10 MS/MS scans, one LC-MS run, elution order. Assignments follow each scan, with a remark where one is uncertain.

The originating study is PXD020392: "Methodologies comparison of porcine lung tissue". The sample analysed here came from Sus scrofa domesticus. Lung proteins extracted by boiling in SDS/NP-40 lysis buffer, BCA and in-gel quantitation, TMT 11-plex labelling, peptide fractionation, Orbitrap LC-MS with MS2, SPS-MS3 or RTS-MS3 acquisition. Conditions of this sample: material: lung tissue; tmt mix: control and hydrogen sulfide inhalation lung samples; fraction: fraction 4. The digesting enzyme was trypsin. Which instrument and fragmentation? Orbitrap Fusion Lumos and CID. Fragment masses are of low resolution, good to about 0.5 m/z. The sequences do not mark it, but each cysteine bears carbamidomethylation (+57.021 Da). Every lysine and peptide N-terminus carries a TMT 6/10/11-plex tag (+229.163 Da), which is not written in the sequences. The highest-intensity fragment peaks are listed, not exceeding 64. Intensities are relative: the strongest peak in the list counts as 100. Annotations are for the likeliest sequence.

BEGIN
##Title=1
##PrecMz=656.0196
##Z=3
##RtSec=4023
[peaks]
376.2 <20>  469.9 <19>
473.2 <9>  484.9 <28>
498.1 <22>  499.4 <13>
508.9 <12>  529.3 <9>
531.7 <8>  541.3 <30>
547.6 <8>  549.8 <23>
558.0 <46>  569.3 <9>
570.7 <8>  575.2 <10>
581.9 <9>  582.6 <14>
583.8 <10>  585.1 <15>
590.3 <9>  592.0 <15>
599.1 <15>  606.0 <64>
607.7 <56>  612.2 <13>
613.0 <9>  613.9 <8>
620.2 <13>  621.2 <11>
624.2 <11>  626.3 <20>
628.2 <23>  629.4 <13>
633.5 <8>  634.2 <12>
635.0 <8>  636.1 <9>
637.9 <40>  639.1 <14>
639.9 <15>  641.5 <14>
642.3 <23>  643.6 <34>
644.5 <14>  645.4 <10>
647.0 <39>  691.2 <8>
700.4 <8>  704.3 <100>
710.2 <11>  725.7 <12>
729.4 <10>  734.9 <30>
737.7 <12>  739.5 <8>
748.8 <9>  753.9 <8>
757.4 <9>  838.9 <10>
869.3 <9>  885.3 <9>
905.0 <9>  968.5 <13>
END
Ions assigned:
m/z 498.1: y4
m/z 585.1: y5 +S
m/z 642.3: y6 +G
m/z 757.4: y7 +D
m/z 885.3: y8 +Q
m/z 626.3: b4
m/z 869.3: b6 +EN
m/z 968.5: b7 +V
m/z 541.3: b8^2 +L
m/z 734.9: b12^2
Call: VPSIENVLQDGSPEPR - 0.99
Intensity explained: 16%; Order not shown by the fragments: V1-I4, E5-N6, P13-R16

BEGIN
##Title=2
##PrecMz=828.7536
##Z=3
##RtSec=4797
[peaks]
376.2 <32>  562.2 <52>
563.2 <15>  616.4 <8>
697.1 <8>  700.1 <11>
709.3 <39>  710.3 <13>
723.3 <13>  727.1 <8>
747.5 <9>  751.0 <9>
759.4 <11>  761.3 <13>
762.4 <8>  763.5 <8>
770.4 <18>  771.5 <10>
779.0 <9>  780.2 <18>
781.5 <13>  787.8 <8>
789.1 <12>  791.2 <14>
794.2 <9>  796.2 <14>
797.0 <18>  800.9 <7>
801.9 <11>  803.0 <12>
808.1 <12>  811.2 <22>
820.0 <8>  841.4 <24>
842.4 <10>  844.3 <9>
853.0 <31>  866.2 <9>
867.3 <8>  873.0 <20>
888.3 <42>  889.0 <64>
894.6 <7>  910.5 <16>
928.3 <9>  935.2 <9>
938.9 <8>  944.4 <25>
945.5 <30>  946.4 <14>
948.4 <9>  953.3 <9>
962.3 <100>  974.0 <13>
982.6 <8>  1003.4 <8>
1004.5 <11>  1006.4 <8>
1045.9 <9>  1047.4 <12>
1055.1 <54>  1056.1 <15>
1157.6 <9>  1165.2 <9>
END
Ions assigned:
m/z 376.2: y1 +K
m/z 562.2: y2 +W
m/z 709.3: y3 +F
m/z 780.2: y4 +A
m/z 779.0: y11^2
m/z 770.4: b5
m/z 841.4: b6 +A
m/z 796.2: b13^2
m/z 853.0: b14^2 +L
m/z 888.3: b15^2 +A
m/z 962.3: b16^2 +F
m/z 1055.1: b17^2 +W
m/z 1004.5: y6-H2O
m/z 910.5: b7-H2O
m/z 1045.9: b17-H2O^2
m/z 563.2: y2 iso1
m/z 710.3: y3 iso1
m/z 771.5: b5 iso1
m/z 842.4: b6 iso1
Call: EQGLLASCSDDGELAFWK - 0.90
Intensity explained: 48%; Order not shown by the fragments: E1-L5, C8-E13

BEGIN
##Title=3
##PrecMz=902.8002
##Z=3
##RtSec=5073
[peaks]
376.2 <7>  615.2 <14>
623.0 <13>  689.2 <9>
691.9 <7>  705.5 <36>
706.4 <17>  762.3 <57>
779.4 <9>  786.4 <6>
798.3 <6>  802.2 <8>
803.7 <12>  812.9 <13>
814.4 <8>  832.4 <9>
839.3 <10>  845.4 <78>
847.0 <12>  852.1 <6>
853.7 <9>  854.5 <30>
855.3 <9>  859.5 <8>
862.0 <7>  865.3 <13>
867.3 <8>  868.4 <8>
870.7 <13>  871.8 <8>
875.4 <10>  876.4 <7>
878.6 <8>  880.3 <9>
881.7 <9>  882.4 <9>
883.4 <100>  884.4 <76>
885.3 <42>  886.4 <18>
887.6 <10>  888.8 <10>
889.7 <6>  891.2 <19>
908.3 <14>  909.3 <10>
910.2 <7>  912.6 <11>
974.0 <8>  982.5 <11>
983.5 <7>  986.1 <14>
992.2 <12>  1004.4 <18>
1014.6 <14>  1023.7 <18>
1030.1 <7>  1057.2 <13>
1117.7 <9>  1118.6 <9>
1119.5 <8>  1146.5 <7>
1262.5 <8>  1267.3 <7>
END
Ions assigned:
m/z 786.4: y7
m/z 883.4: y8 +P
m/z 982.5: y9 +V
m/z 779.4: b5
m/z 908.3: b6 +E
m/z 1262.5: b10
m/z 705.5: b11^2 +F
m/z 762.3: b12^2 +L
m/z 812.9: b13^2 +T
m/z 912.6: b15^2 +TV
m/z 909.3: b6 iso1
m/z 983.5: y9 iso1
Call: GFEESEPLSGFLTTVPDGPTQLR - 0.90
Intensity explained: 28%; Order not shown by the fragments: G1-S5, P7-G10, D17-R23

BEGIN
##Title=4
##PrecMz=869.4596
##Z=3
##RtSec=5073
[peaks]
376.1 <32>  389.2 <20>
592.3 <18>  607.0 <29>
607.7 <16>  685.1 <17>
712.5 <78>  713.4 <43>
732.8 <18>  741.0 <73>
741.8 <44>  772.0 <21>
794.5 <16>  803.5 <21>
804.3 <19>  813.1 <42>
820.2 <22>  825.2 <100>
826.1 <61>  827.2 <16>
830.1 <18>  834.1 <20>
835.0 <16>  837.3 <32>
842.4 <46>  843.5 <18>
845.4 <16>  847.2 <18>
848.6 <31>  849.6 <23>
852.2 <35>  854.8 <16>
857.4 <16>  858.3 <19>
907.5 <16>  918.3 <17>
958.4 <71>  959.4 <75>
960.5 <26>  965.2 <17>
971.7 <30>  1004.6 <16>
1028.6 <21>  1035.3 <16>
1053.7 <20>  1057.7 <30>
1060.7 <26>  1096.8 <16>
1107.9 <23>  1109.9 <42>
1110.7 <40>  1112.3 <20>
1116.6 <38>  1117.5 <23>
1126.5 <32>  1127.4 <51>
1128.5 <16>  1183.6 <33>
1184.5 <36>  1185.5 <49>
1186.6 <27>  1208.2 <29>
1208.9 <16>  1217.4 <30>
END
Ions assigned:
m/z 389.2: y3 +TLR
m/z 712.5: y13^2
m/z 741.0: y14^2 +G
m/z 825.2: y16^2 +PA
m/z 918.3: y17^2 +W
m/z 958.4: b6
m/z 1126.5: b8 +PA
m/z 1183.6: b9 +G
m/z 732.8: b12^2 +PSP
m/z 1109.9: b19^2
Call: VLNTDWPAGPSPDPEEALVTLR - 0.60

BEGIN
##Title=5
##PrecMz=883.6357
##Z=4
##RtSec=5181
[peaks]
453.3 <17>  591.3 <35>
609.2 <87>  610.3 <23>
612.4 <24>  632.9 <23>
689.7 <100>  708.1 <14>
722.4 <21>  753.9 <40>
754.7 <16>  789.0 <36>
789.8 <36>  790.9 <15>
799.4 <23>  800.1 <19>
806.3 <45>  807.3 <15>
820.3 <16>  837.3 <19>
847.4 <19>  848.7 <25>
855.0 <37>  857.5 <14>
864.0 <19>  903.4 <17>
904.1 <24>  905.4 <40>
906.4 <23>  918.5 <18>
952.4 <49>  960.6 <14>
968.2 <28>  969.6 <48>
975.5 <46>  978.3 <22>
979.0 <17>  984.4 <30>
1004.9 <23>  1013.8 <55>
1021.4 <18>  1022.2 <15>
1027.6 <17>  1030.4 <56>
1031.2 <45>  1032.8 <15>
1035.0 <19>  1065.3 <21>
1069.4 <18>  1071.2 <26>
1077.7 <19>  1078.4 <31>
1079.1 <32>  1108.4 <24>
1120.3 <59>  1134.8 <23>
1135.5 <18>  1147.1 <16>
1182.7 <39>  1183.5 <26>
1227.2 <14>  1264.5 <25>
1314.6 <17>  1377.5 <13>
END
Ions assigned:
m/z 609.2: y5
m/z 722.4: y6 +I
m/z 837.3: y7 +D
m/z 952.4: y8 +D
m/z 799.4: y14^2
m/z 864.0: y15^2 +E
m/z 978.3: y17^2 +DL
m/z 1013.8: y18^2 +A
m/z 1078.4: y19^2 +E
m/z 1134.8: y20^2 +I
m/z 806.3: b5
m/z 905.4: b6 +V
m/z 1135.5: b8 +DD
m/z 1264.5: b9 +E
m/z 1377.5: b10 +I
m/z 903.4: b14^2
m/z 968.2: b15^2 +E
m/z 1032.8: b16^2 +E
m/z 1147.1: b18^2 +ND
m/z 1182.7: b19^2 +A
m/z 820.3: y7-NH3
m/z 610.3: y5 iso1
m/z 807.3: b5 iso1
m/z 906.4: b6 iso1
Call: ADYQVVDDEIEADLEENDASEDDIDDGFR - 0.90
Intensity explained: 38%; Order not shown by the fragments: A1-V5, D13-L14, N17-D18, S20-E21, D25-R29

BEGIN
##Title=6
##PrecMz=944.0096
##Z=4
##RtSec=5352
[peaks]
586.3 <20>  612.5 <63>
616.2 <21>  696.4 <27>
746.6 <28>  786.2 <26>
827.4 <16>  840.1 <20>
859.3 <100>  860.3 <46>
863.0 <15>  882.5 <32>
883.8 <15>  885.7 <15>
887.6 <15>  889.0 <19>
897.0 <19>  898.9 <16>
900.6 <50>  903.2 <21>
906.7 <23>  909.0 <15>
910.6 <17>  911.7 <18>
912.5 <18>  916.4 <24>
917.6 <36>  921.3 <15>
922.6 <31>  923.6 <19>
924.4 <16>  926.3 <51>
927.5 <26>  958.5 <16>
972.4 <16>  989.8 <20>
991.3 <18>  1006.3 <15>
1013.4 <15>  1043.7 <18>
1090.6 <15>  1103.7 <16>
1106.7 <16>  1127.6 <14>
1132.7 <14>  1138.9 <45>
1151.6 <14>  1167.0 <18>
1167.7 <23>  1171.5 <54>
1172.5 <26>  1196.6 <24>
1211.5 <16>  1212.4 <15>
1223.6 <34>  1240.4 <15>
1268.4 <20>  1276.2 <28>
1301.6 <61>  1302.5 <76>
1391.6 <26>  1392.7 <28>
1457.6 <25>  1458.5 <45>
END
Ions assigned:
m/z 958.5: y8
m/z 1223.6: y11 +PPA
m/z 612.5: y11^2
m/z 1391.6: y13 +PA
m/z 696.4: y13^2
m/z 882.5: y16^2 +PFQ
m/z 1138.9: y21^2
m/z 1167.0: y22^2 +G
m/z 1301.6: y25^2 +PAT
m/z 1457.6: y29^2
m/z 859.3: b6
m/z 1171.5: b10
m/z 1127.6: b21^2
m/z 1458.5: b28^2
m/z 889.0: b17-H2O^2
m/z 860.3: b6 iso1
m/z 1172.5: b10 iso1
m/z 1392.7: y13 iso1
Call: ASNPFLPSGAPATGPSITNPFQPAPPATLTLNQLR - 0.90
Intensity explained: 41%; Order not shown by the fragments: A1-L6, P7-A10, P11-T13, P15-N19, P20-F21, P23-A24, P25-A27, L29-R35

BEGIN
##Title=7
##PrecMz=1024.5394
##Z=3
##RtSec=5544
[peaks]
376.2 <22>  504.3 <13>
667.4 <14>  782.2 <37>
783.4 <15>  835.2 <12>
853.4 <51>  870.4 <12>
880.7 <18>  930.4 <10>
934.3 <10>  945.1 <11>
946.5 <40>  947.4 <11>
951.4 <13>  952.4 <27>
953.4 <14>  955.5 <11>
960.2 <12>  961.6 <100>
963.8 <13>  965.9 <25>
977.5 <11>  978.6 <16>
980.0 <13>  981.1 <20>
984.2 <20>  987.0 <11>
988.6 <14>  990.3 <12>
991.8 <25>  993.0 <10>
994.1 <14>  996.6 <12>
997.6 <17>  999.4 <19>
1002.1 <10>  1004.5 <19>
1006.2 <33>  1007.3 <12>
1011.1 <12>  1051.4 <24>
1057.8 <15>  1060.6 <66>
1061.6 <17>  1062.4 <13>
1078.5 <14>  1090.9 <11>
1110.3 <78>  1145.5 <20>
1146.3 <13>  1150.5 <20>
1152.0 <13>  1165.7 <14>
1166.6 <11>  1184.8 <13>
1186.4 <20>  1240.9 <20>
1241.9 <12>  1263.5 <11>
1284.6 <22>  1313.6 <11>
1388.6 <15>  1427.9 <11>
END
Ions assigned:
m/z 376.2: y1 +K
m/z 504.3: y2 +Q
m/z 667.4: y3 +Y
m/z 782.2: y4 +D
m/z 853.4: y5 +A
m/z 952.4: y6 +V
m/z 1051.4: y7 +V
m/z 1150.5: y8 +V
m/z 1313.6: y9 +Y
m/z 1006.2: y15^2
m/z 1263.5: y20^2
m/z 946.5: b8
m/z 1388.6: b12
m/z 961.6: b16^2
m/z 1011.1: b17^2 +V
m/z 1060.6: b18^2 +V
m/z 1110.3: b19^2 +V
m/z 1145.5: b20^2 +A
m/z 1284.6: b22^2 +DY
m/z 1002.1: b17-H2O^2
m/z 783.4: y4 iso1
m/z 947.4: b8 iso1
m/z 953.4: y6 iso1
Call: SGGDLTSVDPMVLEQYVVVADYQK - 0.99
Intensity explained: 53%; Order not shown by the fragments: S1-D4, L5-V8, P10-V12, L13-Q15

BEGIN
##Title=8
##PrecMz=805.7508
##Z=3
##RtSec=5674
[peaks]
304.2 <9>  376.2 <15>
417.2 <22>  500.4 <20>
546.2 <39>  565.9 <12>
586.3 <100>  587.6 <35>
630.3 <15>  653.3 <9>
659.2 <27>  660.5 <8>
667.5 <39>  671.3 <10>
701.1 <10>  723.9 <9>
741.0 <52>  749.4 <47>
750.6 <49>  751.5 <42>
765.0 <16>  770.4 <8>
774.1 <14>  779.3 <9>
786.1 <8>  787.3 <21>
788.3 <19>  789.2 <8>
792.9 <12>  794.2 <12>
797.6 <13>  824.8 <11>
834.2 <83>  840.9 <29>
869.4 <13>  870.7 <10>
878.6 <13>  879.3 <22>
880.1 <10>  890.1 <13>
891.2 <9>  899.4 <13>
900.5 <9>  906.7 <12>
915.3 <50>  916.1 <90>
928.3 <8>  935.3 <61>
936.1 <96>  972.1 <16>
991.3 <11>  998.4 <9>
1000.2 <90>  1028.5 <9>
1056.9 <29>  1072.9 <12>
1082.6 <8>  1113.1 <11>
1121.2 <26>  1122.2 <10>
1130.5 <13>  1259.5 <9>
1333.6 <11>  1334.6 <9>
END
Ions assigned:
m/z 304.2: y2 +ER
m/z 417.2: y3 +L
m/z 546.2: y4 +E
m/z 659.2: y5 +L
m/z 787.3: y6 +Q
m/z 915.3: y7 +Q
m/z 1028.5: y8 +L
m/z 671.3: b4
m/z 928.3: b6 +QE
m/z 1130.5: b8 +AM
m/z 1259.5: b9 +E
m/z 630.3: b9^2
m/z 750.6: b11^2 +QL
m/z 879.3: b13^2 +QQ
m/z 935.3: b14^2 +L
m/z 1000.2: b15^2 +E
m/z 1056.9: b16^2 +L
m/z 1121.2: b17^2 +E
m/z 653.3: b4-H2O
Call: EQALQEAMEQLQQLELER - 0.90
Intensity explained: 34%; Order not shown by the fragments: E1-L4, Q5-E6, A7-M8

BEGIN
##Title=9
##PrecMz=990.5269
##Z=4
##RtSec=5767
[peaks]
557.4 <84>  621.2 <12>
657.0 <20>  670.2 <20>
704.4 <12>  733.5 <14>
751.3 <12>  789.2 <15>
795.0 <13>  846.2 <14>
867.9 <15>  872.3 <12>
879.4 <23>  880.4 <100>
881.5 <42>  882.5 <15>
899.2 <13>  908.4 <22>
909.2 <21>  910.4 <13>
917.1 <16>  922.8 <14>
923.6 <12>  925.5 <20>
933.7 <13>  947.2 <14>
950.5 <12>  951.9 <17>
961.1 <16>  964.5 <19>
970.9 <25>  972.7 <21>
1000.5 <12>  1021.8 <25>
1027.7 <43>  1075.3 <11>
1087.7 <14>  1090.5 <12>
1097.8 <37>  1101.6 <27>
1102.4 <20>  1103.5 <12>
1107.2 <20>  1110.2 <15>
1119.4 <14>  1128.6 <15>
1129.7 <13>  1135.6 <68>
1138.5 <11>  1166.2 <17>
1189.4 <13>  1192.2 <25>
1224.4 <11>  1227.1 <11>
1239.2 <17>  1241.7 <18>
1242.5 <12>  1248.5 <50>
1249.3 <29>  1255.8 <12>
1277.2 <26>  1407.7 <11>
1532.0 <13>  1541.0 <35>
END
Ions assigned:
m/z 557.4: y5
m/z 670.2: y6 +L
m/z 880.4: y8 +PL
m/z 1407.7: y13
m/z 704.4: y13^2
m/z 1101.6: y22^2
m/z 1166.2: y23^2 +E
m/z 872.3: b6
m/z 1000.5: b8 +GA
m/z 1128.6: b9 +Q
m/z 1241.7: b10 +I
m/z 1135.6: b21^2
m/z 1248.5: b23^2 +LL
m/z 1097.8: b20-H2O^2
m/z 1239.2: b23-H2O^2
m/z 881.5: y8 iso1
m/z 1129.7: b9 iso1
m/z 1242.5: b10 iso1
Call: SLEELAGAQIATSQESPAQAGLLGPTDDVPLLPGLDR - 0.90
Intensity explained: 42%; Order not shown by the fragments: S1-A6, G7-A8, A11-Q14, S16-G21, P25-V29, P30-L31, P33-R37

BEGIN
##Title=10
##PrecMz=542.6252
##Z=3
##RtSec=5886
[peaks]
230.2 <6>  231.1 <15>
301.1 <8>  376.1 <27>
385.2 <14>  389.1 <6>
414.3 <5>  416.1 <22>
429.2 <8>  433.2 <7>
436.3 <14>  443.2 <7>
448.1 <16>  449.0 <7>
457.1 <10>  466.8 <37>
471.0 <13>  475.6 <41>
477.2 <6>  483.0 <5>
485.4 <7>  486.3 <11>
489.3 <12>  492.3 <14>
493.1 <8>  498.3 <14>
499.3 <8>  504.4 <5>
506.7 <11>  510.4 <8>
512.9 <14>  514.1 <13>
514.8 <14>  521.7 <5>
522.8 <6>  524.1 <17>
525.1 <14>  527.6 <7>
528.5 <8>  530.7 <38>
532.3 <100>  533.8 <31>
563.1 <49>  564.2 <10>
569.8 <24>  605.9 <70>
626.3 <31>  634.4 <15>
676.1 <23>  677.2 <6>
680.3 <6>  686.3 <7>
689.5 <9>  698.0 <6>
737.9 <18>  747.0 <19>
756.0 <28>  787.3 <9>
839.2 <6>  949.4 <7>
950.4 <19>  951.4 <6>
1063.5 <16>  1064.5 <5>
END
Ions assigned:
m/z 416.1: y4
m/z 563.1: y5 +F
m/z 839.2: y7 +YL
m/z 686.3: b4
m/z 787.3: b5 +T
m/z 950.4: b6 +Y
m/z 475.6: b6^2
m/z 1063.5: b7 +L
m/z 532.3: b7^2
m/z 605.9: b8^2 +F
m/z 634.4: b9^2 +G
m/z 756.0: b11^2 +QD
m/z 466.8: b6-H2O^2
m/z 689.5: b10-H2O^2
m/z 747.0: b11-H2O^2
m/z 564.2: y5 iso1
m/z 951.4: b6 iso1
m/z 1064.5: b7 iso1
Call: LELTTYLFGQDP - 0.90
Intensity explained: 46%; Order not shown by the fragments: L1-T4, Q10-D11